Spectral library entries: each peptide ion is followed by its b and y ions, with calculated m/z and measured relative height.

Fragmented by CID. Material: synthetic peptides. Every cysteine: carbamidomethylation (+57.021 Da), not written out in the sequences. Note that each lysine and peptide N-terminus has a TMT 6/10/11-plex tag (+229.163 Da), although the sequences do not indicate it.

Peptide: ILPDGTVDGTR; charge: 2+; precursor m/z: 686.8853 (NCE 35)
333.188 : 7700 <y_3>
343.254 : 4099 <b_1>
448.215 : 300 <y_4>
456.338 : 5498 <b_2>
459.220 : 100 <y_9^2>
515.762 : 100 <y_10^2>
547.283 : 100 <y_5>
648.331 : 100 <y_6>
668.418 : 9399 <b_4>
705.353 : 10000 <y_7>
725.440 : 200 <b_5>
820.380 : 300 <y_8>
826.487 : 500 <b_6>
917.432 : 6001 <y_9>
925.556 : 800 <b_7>
1030.516 : 3401 <y_10>
1040.583 : 8701 <b_8>
1097.604 : 200 <b_9>
1198.652 : 400 <b_10>

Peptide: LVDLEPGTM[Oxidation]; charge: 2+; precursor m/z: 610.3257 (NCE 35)
267.101 : 100 <y_2>
343.254 : 100 <b_1>
421.175 : 9102 <y_4>
550.218 : 300 <y_5>
670.434 : 100 <b_4>
799.476 : 10000 <b_5>
953.551 : 100 <b_7>
1054.598 : 600 <b_8>

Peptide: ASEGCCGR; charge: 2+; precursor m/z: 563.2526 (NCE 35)
175.119 : 600 <y_1>
232.140 : 400 <y_2>
301.207 : 1801 <b_1>
388.239 : 1000 <b_2>
392.171 : 1600 <y_3>
517.282 : 10000 <b_3>
574.303 : 1801 <b_4>
609.223 : 5200 <y_5>
734.334 : 2900 <b_5>
738.266 : 800 <y_6>
825.298 : 3401 <y_7>
894.365 : 2600 <b_6>
951.386 : 1600 <b_7>